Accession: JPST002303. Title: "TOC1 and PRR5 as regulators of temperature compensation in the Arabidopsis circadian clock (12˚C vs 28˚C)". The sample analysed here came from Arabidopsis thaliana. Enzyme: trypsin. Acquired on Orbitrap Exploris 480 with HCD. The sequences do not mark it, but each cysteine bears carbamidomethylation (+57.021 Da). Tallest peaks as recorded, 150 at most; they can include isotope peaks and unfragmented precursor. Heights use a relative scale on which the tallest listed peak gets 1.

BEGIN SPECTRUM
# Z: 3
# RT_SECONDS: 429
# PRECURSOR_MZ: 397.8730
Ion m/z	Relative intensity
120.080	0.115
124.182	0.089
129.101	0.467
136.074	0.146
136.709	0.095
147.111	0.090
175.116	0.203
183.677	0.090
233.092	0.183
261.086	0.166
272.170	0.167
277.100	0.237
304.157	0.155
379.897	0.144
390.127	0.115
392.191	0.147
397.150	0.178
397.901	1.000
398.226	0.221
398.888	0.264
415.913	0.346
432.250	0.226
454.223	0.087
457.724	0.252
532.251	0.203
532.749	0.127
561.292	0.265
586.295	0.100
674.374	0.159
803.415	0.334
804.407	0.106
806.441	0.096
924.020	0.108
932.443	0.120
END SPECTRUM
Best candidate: KMEELEKER
Match confidence: high, 99%
Calculated mass: 1190.5965 Da | Bonds covered: 7 of 8
Peak identities:
mz,ion
175.116,y1+
304.157,y2+
390.127,internal-MEE
392.191,prec-NH3+++
432.250,y3+
457.724,y7-H2O++
532.251,y8++
532.749,y8++ iso1
561.292,y4+
674.374,y5+
803.415,y6+